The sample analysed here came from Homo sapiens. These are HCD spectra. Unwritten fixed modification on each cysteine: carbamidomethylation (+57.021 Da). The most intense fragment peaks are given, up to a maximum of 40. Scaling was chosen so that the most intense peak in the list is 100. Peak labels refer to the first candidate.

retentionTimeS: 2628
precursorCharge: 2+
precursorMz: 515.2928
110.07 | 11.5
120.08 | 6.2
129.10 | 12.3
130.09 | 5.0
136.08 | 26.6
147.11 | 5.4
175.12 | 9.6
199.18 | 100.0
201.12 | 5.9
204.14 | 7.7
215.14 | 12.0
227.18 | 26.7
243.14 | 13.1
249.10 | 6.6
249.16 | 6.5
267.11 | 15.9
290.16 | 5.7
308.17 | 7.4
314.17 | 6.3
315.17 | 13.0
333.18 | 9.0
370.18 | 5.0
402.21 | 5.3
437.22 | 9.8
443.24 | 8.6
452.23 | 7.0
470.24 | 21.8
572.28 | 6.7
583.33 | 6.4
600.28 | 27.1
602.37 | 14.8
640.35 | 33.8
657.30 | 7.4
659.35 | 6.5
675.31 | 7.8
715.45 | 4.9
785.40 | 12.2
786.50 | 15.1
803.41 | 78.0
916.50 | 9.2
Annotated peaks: 110.07 is H immonium; 129.10 is y1-H2O+; 130.09 is y1-NH3+; 136.08 is Y immonium; 147.11 is y1+; 199.18 is a2+; 204.14 is y2+; 227.18 is b2+; 249.10 is int HE-H2O; 267.11 is int HE; 308.17 is int GLH; 315.17 is y3-H2O+; 333.18 is y3+; 402.21 is y7++; 437.22 is int GLHE; 452.23 is y4-H2O+; 470.24 is y4+; 583.33 is y5+; 640.35 is y6+; 785.40 is y7-H2O+; 803.41 is y7+; 916.50 is y8+
Putative peptide: LLYGLHEGK
Chance of being right: 0.99
Other possibilities: -
Chemical formula: C48H76N12O13
Theoretical neutral mass: 1028.5655 Da
Bond coverage: 8 of 8